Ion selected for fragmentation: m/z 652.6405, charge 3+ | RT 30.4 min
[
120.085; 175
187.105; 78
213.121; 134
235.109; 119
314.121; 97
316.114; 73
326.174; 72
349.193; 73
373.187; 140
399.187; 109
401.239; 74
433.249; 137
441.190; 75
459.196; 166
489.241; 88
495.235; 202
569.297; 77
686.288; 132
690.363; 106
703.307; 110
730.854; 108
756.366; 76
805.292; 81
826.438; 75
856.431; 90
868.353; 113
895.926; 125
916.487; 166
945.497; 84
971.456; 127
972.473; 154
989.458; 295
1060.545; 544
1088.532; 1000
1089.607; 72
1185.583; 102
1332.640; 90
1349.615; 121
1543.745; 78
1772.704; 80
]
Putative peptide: DFHRAFTNVPFQTNDF, very likely, 90%
PTMs: none | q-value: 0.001 | Taxon: Homo sapiens | Order not fixed by the main ion series: D1-N8, T13-D15
Peaks accounted for:
  235.109 a2
  373.187 internal PFQ
  495.235 b8++
  703.307 internal PFQTND
  730.854 b12++
  756.366 b6-H2O
  895.926 b15++
  971.456 b8-H2O
  989.458 b8
  1088.532 b9
  1185.583 b10
  1332.640 b11
  1543.745 b13-H2O

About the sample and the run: Biological source: Homo sapiens. Sample details: run type: fraction series; strain: IHW09052; material: HLA-homozygous B lymphoblastoid cells; medium: RPMI with 15% fetal bovine serum and sodium pyruvate; extract: HLA-DQ-bound peptides (SPVL3 antibody affinity eluate); fraction: RP-HPLC fraction 23. The peptides were not produced by a protease digestion step. Which instrument? TripleTOF 5600.